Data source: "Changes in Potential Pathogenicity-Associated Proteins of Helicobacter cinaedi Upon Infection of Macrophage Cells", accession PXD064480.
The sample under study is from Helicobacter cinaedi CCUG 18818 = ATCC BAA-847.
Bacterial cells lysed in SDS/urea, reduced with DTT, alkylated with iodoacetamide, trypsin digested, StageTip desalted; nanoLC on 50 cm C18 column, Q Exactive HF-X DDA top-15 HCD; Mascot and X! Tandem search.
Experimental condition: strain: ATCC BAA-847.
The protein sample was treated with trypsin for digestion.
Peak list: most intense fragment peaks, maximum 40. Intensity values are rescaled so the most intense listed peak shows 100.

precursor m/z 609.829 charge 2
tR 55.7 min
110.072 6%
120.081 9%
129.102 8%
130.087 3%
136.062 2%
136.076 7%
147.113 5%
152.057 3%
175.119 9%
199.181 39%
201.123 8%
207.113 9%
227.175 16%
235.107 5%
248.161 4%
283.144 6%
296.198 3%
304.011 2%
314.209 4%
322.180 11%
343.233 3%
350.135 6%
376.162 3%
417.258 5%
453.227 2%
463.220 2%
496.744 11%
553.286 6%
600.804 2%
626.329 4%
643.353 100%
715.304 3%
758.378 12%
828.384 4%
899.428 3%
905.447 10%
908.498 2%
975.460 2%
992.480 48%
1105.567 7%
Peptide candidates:
#1 ILSFDPENKR 0.99
Chemical formula: C54H87N15O17
Calculated mass: 1217.6404 Da
Explained intensity: 83%
Backbone bonds with an ion: 7 of 9
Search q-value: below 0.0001
Neutral mass: 1217.643 Da
Fragment matches: y1+ at 175.119, y3+ at 417.258, y5+ at 643.353, y5++ at 322.180, y6+ at 758.378, y7+ at 905.447, y7++ at 453.227, y8+ at 992.480, y8++ at 496.744, y9+ at 1105.567, y9++ at 553.286, b2+ at 227.175, b3+ at 314.209, y5-NH3+ at 626.329, y8-NH3+ at 975.460, b3-H2O+ at 296.198, a2+ at 199.181, int LS at 201.123, int SF-CO at 207.113, int SF at 235.107, int SFD at 350.135, int LSFD at 463.220, F immonium at 120.081